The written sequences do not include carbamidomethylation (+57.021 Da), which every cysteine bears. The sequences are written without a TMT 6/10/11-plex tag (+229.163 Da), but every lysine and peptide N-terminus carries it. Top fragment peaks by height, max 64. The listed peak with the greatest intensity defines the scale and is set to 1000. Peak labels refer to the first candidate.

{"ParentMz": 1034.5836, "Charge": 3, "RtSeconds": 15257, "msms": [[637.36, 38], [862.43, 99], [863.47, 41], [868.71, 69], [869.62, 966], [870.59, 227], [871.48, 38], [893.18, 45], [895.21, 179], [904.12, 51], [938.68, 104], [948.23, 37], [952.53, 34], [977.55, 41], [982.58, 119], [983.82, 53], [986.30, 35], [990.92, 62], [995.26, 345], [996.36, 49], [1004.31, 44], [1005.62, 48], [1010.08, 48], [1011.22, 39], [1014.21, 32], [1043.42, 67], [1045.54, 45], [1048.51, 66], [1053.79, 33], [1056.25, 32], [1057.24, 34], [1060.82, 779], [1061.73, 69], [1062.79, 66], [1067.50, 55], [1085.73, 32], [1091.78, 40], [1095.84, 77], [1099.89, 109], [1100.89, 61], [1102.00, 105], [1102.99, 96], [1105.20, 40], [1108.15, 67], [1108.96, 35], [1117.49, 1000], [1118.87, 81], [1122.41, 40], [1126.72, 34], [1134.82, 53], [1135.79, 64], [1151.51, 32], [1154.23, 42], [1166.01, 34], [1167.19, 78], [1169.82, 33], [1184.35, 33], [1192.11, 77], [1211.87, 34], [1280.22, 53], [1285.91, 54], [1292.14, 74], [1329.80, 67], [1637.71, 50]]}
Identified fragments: 869.62 y6, 982.58 y7 +L, 1095.84 y8 +L, 904.12 b15^2, 1060.82 b18^2 +SLL, 1117.49 b19^2 +L, 1045.54 b8-H2O, 895.21 b15-H2O^2, 938.68 b16-H2O^2, 995.26 b17-H2O^2, 870.59 y6 13C
Candidate: SSLLCASDAELSETLSLLLPPTVVK [90%]
Calculated monoisotopic mass: 3100.7347 Da
Error: -1.8 ppm
Intensity explained: 58%
Cleavages seen: 4 of 24
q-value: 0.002
Measured neutral mass: 3100.729 Da

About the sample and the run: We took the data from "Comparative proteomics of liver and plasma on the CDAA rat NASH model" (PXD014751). Material from Rattus norvegicus was analysed. The sample: strain: Han Wistar (RjHan:WI); time: 12 weeks on diet; diet: CDAA and CSAA animals mixed in one TMT plex. Proteins were proteolysed with trypsin. For these measurements the instrument was Orbitrap Fusion Lumos and fragmentation was done by CID. Fragment m/z values are accurate only to about 0.5.